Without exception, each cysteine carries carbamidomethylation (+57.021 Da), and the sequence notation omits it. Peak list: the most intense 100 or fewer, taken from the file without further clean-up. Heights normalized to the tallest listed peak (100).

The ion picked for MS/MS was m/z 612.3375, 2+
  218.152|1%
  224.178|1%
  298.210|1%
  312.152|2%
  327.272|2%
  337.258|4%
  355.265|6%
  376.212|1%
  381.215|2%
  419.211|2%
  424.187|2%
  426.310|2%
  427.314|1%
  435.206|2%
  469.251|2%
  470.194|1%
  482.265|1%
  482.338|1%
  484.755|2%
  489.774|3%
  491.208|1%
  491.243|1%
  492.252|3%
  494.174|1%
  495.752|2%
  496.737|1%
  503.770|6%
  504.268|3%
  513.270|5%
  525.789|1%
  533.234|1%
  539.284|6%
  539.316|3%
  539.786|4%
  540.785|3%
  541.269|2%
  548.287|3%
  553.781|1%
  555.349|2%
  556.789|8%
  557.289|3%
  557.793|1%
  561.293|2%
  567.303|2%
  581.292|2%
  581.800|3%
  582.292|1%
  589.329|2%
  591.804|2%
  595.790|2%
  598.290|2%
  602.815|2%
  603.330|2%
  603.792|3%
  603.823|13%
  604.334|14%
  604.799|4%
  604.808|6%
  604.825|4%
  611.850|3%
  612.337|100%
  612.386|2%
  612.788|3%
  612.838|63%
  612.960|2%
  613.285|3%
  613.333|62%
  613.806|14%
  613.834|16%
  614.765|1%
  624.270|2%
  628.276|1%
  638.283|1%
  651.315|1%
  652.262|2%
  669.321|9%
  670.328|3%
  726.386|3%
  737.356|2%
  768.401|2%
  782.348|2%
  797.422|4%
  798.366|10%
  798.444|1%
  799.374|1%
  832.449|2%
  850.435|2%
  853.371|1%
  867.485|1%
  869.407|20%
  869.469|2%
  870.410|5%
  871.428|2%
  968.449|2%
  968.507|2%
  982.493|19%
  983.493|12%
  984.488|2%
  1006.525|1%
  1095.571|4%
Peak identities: 218.152 [y2] | 224.178 [b2-H2O] | 298.210 [internal LLA] | 327.272 [a3] | 337.258 [b3-H2O] | 355.265 [b3] | 426.310 [b4] | 435.206 [y8^2] | 469.251 [y4] | 503.770 [b9^2] | 504.268 [b9^2 iso1] | 539.284 [b10^2] | 539.786 [b10^2 iso1] | 548.287 [y10^2] | 555.349 [b5] | 598.290 [y5] | 603.330 [p-H2O^2] | 603.823 [p-NH3^2] | 612.337 [p^2] | 612.838 [p^2 iso1] | 651.315 [y6-H2O] | 669.321 [y6] | 670.328 [y6 iso1] | 798.366 [y7] | 799.374 [y7 iso1] | 869.407 [y8] | 869.469 [b8] | 870.410 [y8 iso1] | 982.493 [y9] | 983.493 [y9 iso1] | 984.488 [y9 iso2] | 1006.525 [b9] | 1095.571 [y10]
Plausible peptides:
1. KLLAEAENHAK [confident]
Chemical formula: C53H90N16O17
Calculated monoisotopic mass: 1222.6670 Da
Precursor error: -5.3 ppm
Bond coverage: 10 of 10

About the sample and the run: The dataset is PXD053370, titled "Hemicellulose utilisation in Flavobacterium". The sample was taken from Flavobacterium sp. F52. Conditions of this sample: material: whole cells; medium: minimal A medium with glucose. Enzyme used for proteolysis: trypsin. Instrument used: Orbitrap Fusion.